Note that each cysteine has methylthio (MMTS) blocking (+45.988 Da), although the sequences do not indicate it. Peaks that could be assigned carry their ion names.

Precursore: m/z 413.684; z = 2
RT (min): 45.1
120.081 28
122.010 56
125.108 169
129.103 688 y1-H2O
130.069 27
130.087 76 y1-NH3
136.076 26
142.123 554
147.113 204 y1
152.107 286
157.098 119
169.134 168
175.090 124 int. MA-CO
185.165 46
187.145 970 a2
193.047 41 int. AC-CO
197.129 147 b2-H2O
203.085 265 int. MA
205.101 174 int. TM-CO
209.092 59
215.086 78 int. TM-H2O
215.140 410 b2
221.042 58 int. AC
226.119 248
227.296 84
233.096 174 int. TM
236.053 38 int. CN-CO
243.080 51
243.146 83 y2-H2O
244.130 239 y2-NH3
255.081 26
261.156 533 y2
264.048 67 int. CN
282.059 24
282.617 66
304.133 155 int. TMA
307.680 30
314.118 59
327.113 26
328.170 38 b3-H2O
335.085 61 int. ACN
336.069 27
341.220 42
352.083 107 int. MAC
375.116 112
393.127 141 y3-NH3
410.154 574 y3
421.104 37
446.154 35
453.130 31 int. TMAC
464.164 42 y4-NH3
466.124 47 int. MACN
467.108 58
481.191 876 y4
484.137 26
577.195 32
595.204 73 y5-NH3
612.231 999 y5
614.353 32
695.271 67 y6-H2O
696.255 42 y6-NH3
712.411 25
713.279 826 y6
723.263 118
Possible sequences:
- LTMACNK 99%
Elemental formula: C32H59N9O10S3; Calculated monoisotopic mass: 825.3547 Da; Share of listed intensity explained: 76%; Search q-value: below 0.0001; Protein: Filaggrin-2 (FLG2, Q5D862); Location: 81-87; Taxon: Homo sapiens; Neutral mass: 825.353 Da

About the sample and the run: Organism of origin: Arabidopsis thaliana. Recorded for this sample: strain: Col-0; material: seedlings, 7-day-old; extract: streptavidin pull-down of biotinylated proteins, on-bead trypsin digest. The proteins underwent trypsin digestion. Tandem mass spectra were obtained on Orbitrap Exploris 480 by means of HCD fragmentation.